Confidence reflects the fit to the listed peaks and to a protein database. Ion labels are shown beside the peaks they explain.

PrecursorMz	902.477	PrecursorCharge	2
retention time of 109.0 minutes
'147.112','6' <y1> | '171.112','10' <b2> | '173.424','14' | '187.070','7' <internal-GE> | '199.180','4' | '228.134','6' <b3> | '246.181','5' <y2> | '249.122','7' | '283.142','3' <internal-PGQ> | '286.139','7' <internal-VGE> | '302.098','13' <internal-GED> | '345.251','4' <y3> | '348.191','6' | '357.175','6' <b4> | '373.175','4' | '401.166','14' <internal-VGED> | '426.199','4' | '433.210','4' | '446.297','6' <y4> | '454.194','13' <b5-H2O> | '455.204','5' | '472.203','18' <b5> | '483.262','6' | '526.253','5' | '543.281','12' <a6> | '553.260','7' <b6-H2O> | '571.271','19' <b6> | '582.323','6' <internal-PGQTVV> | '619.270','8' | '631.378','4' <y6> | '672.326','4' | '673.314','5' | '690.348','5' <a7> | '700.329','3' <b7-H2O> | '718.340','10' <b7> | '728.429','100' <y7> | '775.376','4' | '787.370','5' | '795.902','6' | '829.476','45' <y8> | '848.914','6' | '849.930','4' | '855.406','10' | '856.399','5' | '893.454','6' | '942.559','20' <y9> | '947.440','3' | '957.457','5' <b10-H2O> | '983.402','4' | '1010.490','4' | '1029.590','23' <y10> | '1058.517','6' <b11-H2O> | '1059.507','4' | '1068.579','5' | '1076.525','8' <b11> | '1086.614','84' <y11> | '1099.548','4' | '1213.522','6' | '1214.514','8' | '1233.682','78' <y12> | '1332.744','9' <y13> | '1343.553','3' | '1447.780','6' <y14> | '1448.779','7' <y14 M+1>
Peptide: AVGEDVFGSLTPGQTVVK
Est. probability: 99%
Modified residues: none | Share of listed intensity explained: 78% | Cleavages seen: 15 of 17 | From protein: Signal recognition particle protein (ffh, A0ABV1D504) | Residues: 60-77 | Observed mass: 1802.939 Da | Residues the ladder does not order: A1-V2, G13-Q14

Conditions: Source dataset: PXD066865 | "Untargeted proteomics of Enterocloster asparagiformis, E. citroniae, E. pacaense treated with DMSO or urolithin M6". The sample: material: cell lysate; treatment: vehicle (DMSO); time: 4 h. The digesting enzyme was trypsin. Instrument for these spectra: Orbitrap Fusion.